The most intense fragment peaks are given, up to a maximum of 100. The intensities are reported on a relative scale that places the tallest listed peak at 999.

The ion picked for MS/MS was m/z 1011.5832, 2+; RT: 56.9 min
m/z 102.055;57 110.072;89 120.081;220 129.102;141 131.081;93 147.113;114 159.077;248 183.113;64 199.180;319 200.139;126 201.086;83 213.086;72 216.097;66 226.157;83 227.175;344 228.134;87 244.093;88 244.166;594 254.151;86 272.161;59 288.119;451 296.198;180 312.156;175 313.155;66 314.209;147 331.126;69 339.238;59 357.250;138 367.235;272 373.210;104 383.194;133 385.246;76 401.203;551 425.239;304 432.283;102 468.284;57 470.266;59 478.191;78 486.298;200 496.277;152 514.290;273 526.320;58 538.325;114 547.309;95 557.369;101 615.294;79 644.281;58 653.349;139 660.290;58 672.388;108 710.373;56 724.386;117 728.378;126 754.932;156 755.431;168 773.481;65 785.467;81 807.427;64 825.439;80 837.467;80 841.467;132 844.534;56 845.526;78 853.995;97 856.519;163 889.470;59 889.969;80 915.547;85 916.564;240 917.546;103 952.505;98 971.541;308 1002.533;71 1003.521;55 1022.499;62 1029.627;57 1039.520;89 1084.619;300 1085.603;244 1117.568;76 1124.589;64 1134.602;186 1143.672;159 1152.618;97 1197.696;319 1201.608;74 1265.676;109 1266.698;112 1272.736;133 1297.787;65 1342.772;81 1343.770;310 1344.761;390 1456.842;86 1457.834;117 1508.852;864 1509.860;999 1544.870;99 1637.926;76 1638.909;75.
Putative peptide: LLSAEPDVIIDAIDSLIPK (prob. 90%)
Intensity explained: 57%; Organism: Akkermansia muciniphila; Order not shown by the fragments: P6-V8, S15-L16
Annotated peaks: 102.055 -> Imm-E, 129.102 -> y1-H2O, 147.113 -> y1, 199.180 -> a2, 226.157 -> y2-H2O, 227.175 -> b2, 244.166 -> y2, 254.151 -> internal LSA-H2O, 272.161 -> internal LSA, 288.119 -> internal SAE, 296.198 -> b3-H2O, 312.156 -> internal PDV, 314.209 -> b3, 339.238 -> y3-H2O, 357.250 -> y3, 367.235 -> b4-H2O, 385.246 -> b4, 401.203 -> internal LSAE, 425.239 -> internal PDVI, 496.277 -> b5-H2O, 514.290 -> b5, 538.325 -> internal PDVII, 557.369 -> y5, 653.349 -> internal PDVIID, 672.388 -> y6, 754.932 -> y14²⁺, 755.431 -> y14²⁺ M+1, 785.467 -> y7, 807.427 -> b8-H2O, 825.439 -> b8, 856.519 -> y8, 889.470 -> y17-H2O²⁺, 889.969 -> y17-NH3²⁺, 971.541 -> y9, 1084.619 -> y10, 1197.696 -> y11, 1508.852 -> y14, 1509.860 -> y14 M+1, 1637.926 -> y15

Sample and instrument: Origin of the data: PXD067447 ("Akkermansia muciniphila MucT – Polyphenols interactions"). The specimen is from Akkermansia muciniphila ATCC BAA-835. Conditions of this sample: strain: MucT (ATCC BAA-835); material: cells; medium: basal medium; treatment: vehicle control; time: 12 h. Digest: trypsin. How were the spectra acquired? On Orbitrap Exploris 480, using HCD.